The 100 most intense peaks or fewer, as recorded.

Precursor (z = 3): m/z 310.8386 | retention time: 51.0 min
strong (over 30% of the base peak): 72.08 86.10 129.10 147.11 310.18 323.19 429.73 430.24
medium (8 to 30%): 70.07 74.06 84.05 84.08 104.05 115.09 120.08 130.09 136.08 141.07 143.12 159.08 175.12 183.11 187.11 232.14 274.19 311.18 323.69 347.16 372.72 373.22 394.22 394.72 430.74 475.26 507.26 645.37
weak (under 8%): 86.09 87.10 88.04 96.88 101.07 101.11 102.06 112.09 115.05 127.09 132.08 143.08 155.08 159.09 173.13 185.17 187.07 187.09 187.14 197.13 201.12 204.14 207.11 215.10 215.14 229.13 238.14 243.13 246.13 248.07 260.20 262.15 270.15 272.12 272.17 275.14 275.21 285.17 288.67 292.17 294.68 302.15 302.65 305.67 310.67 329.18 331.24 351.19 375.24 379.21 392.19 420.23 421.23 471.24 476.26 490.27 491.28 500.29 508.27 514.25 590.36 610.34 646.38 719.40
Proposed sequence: ADVGLKDGR, 0.99
Calculated mass: 929.4930 Da; Share of listed intensity explained: 41%; Backbone bonds with an ion: 8 of 8; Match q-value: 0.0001; Residues whose order the peaks leave open: none
Annotated peaks:
175.12 → y(1)
232.14 → y(2)
347.16 → y(3)
475.26 → y(4)
238.14 → y(4)(2+)
294.68 → y(5)(2+)
645.37 → y(6)
323.19 → y(6)(2+)
372.72 → y(7)(2+)
430.24 → y(8)(2+)
187.07 → b(2)
229.13 → y(4)-H2O(2+)
421.23 → y(8)-H2O(2+)
159.08 → a(2)
272.12 → int DVG
72.08 → Imm-V
84.08 → Imm-K-NH3
86.10 → Imm-L/I
88.04 → Imm-D
101.11 → Imm-K
112.09 → Imm-R-NH3
87.10 → Imm-L/I iso1
323.69 → y(6)(2+) iso1
373.22 → y(7)(2+) iso1
430.74 → y(8)(2+) iso1
476.26 → y(4) iso1

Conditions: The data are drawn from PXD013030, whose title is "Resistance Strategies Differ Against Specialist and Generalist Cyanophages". Experimental condition: organism: Synechococcus; treatment: cyanophage infection. Proteins were cut into peptides with trypsin. Fragmentation was carried out by HCD, with Q Exactive as the instrument.